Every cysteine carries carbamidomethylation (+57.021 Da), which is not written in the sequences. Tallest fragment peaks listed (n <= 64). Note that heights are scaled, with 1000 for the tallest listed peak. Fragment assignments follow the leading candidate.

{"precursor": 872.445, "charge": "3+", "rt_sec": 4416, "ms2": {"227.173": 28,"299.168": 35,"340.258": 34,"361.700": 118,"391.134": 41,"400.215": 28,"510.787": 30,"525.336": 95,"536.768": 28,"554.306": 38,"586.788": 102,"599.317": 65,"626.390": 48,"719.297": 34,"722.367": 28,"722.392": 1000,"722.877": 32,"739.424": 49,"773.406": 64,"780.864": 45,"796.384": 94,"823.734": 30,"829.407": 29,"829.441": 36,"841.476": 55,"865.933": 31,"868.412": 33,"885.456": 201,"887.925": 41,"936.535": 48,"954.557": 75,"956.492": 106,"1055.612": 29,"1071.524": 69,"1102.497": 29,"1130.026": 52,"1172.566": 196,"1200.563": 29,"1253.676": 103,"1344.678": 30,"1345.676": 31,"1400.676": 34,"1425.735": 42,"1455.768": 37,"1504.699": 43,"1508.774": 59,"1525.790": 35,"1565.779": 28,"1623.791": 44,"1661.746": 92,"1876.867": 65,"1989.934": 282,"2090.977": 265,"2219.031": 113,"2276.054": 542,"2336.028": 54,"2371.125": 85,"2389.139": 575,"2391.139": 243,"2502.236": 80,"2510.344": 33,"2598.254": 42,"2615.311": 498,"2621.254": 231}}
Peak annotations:
b(2): 227.173
b(3): 340.258
y(6)(2+): 361.700
internal-LGQT: 400.215
b(5): 525.336
y(4): 554.306
y(10)(2+): 586.788
b(6): 626.390
y(6): 722.392
y(13)(2+): 780.864
b(8): 841.476
y(7): 885.456
y(15)(2+): 887.925
b(9): 954.557
y(8): 956.492
b(10): 1055.612
y(9): 1071.524
y(20)-NH3(2+): 1130.026
y(10): 1172.566
b(12): 1344.678
b(12) isotope: 1345.676
y(12): 1400.676
b(13)-H2O: 1425.735
y(14): 1661.746
y(17): 1989.934
y(18): 2090.977
y(19): 2219.031
y(20): 2276.054
y(21)-H2O: 2371.125
y(21): 2389.139
y(22): 2502.236
precursor: 2615.311
Call: LLLGQTNTLTCEVTDAYPAEHLR 99%
Chemical formula: C113H183N31O38S
Residues the ladder does not order: N7-T8, P18-A19, E20-R23

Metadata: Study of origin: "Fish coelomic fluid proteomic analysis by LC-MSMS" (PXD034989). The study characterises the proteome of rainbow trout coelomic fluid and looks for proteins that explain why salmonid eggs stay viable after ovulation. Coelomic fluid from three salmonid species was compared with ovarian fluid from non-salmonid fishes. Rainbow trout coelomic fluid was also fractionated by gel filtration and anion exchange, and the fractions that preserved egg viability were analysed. Peptides were produced with trypsin as the protease. Measurements were performed with timsTOF Pro as the instrument.